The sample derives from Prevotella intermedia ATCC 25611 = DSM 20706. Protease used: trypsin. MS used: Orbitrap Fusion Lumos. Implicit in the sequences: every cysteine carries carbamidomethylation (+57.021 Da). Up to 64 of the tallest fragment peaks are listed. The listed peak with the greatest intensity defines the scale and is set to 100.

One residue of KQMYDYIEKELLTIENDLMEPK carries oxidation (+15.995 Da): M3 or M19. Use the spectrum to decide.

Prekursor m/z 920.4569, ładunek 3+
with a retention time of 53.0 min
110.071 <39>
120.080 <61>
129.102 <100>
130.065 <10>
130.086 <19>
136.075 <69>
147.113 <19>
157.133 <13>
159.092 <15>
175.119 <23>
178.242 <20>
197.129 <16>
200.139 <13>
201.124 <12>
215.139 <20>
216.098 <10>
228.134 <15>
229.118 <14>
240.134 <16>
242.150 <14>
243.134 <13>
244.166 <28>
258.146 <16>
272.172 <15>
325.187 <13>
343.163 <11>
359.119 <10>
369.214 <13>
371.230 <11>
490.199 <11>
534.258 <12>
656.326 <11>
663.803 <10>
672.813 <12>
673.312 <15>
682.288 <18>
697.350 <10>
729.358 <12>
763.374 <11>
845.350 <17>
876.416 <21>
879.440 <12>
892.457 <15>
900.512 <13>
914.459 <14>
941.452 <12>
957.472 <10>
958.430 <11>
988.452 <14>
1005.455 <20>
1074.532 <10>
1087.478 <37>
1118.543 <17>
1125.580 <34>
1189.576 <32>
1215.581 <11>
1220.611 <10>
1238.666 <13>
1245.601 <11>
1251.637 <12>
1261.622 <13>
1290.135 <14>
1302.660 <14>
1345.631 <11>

The ions b(5) at 682.288, b(6) at 845.350 and y(10) at 1189.576 fit M3 and not M19. The modification is located at M3, i.e. KQM(ox)YDYIEKELLTIENDLMEPK.

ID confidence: 0.99
Ion assignments: 120.080 = b(2)-H2O(2+); 129.102 = y(1)-H2O; 130.086 = y(1)-NH3; 136.075 = immonium Y; 147.113 = y(1); 240.134 = b(2)-NH3; 244.166 = y(2); 343.163 = internal NDL; 359.119 = internal END; 371.230 = internal IEK; 663.803 = b(10)-H2O(2+); 672.813 = b(10)(2+); 673.312 = b(10)(2+) M+1; 682.288 = b(5); 729.358 = b(11)(2+); 845.350 = b(6); 892.457 = y(15)-H2O(2+); 914.459 = precursor-H2O(3+); 957.472 = b(15)(2+); 958.430 = b(7); 1087.478 = b(8); 1189.576 = y(10); 1215.581 = b(9); 1302.660 = y(11)